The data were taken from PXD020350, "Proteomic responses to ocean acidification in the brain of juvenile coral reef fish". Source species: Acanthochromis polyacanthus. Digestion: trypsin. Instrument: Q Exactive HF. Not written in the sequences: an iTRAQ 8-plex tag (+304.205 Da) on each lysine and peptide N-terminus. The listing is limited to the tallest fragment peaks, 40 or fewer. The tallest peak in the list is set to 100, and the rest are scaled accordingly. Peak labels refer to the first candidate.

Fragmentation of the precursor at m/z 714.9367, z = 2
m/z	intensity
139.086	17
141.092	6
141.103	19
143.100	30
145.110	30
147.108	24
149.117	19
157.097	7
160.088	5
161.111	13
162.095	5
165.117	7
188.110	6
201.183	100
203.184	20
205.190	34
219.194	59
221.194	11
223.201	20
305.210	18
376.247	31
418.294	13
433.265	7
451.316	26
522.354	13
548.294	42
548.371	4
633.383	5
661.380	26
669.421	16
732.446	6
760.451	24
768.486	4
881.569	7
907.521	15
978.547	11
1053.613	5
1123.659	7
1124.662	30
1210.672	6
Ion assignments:
| m/z | ion |
|---|---|
| 548.294 | b3 |
| 376.247 | b1 |
| 451.316 | y1 |
| 661.380 | b4 |
| 760.451 | b5 |
| 305.210 | tag ion |
| 669.421 | y3 |
| 907.521 | b6 |
| 522.354 | y2 |
| 978.547 | b7 |
| 881.569 | y5 |
| 433.265 | b2 |
| 732.446 | a5 |
| 633.383 | a4 |
| 1053.613 | y7 |
| 768.486 | y4 |
Best candidate: AGDLVFAK
Est. probability: 99%
Could also be: none
Mods: only the fixed ones; Explained intensity: 34%; Cleavages seen: 7 of 7; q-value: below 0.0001; Measured neutral mass: 1427.859 Da